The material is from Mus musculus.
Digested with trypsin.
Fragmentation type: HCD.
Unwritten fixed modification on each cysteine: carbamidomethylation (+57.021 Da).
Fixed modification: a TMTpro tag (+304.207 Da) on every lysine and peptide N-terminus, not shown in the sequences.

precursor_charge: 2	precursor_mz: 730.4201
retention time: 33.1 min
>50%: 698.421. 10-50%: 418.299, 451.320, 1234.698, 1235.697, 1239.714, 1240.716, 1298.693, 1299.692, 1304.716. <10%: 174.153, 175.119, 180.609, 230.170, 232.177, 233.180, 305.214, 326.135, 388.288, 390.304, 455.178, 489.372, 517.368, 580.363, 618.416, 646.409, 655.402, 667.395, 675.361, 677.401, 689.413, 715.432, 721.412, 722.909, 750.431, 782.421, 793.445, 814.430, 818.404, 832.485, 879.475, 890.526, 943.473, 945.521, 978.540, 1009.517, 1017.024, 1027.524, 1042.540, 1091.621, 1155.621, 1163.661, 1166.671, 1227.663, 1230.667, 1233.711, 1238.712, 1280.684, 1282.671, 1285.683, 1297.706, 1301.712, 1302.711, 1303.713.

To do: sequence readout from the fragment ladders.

The precursor's neutral mass is 1458.826 Da, given m/z 730.4201 and charge 2+.

y-ion series, C-terminus onward, starting at 19.018 (water plus a proton):
y1 451.320: +432.302 = K(+304.21)
y2 580.363: +129.043 = E
y3 667.395: +87.032 = S
y4 814.430: +147.035 = M(+15.99)
y5 943.473: +129.043 = E
y6 1042.540: +99.067 = V
MH+ exceeds the last y ion by 417.29, corresponding to L/I with the terminal +304.21

We read the b series from the N-terminus, starting from a proton (1.007):
b1 418.299: +417.292 = L/I with the terminal +304.21
b2 517.368: +99.069 = V
b3 646.409: +129.041 = E
b4 793.445: +147.036 = M(+15.99)
b6 1009.517: +216.072 = tentatively D + T, or E + S, order unknown
Gap from the last b ion to MH+ - H2O: 432.31 = K(+304.21)

LVEM[Oxidation]SEK, calculated mass 1458.825 Da, is the peptide that was matched. The ladders do not distinguish L from I.

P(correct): 99%
Ion assignments:
ion	m/z
parent-CH4SO²⁺	698.42
b1	418.30
y1	451.32
b2	517.37
whole tag	305.21
b3	646.41
y6-CH4SO	978.54
y3	667.40
y5-CH4SO	879.48
a1	390.30
y4-CH4SO	750.43
y6	1042.54
parent-H2O²⁺	721.41
y2	580.36
y4	814.43
a2	489.37
b6-CH4SO	945.52
y5	943.47
b6	1009.52
a3	618.42
b4	793.45